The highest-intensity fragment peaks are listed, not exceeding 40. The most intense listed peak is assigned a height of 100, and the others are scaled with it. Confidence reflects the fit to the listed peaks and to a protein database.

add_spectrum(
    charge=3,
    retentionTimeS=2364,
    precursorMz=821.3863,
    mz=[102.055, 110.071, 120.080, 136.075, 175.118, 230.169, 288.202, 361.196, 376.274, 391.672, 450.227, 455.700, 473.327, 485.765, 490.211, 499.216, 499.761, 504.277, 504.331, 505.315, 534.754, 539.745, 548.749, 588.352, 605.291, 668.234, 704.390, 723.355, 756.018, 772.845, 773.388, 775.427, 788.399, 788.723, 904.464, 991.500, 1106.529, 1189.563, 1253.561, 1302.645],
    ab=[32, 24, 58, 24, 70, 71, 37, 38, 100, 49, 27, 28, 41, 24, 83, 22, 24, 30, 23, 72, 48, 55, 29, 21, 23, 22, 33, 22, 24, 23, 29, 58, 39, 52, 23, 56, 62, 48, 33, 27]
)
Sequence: (tmt)-RGS(ph)GDAGSVIM(ox)DSEASISELR [confident]
Theoretical neutral mass: 2461.1359 Da; Error: +0.5 ppm; Share of listed intensity explained: 61%; Bonds covered: 13 of 20; From protein: Leucine-rich repeat flightless-interacting protein 2 (lrrfip2, A0A8M2BGT5); Position in protein: 355-375
Matched peaks: 490.21 b8-H2O++, 230.17 tag ion, 175.12 y1, 1106.53 y10, 775.43 y7, 991.50 y9, 539.75 b9-H2O++, 788.72 parent-H3PO4+++, 391.67 b5++, 1189.56 y11-CH4SO, 288.20 y2, 1253.56 y11, 704.39 y6, 102.06 E immonium, 504.28 y4, 548.75 b9++, 455.70 b7++, 1302.65 y12-CH4SO, 450.23 b8-H3PO4++, 499.76 b9-H3PO4++, 904.46 y8, 605.29 b10++, 499.22 b8++

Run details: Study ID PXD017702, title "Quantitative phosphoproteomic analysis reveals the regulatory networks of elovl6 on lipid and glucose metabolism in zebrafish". Organism(s): Danio rerio. Liver lysis in 8 M urea, trypsin digestion, TMT labelling and pooling, high-pH reverse-phase fractionation into 6 fractions, IMAC phosphopeptide enrichment; nanoLC (EASY-nLC 1000) Q Exactive Plus DDA, HCD. Recorded for this sample: material: liver; extract: IMAC phosphopeptide enrichment; tmt mix: wild type and elovl6 knockout livers. Digest: trypsin. Recorded with HCD fragmentation (instrument: Q Exactive Plus).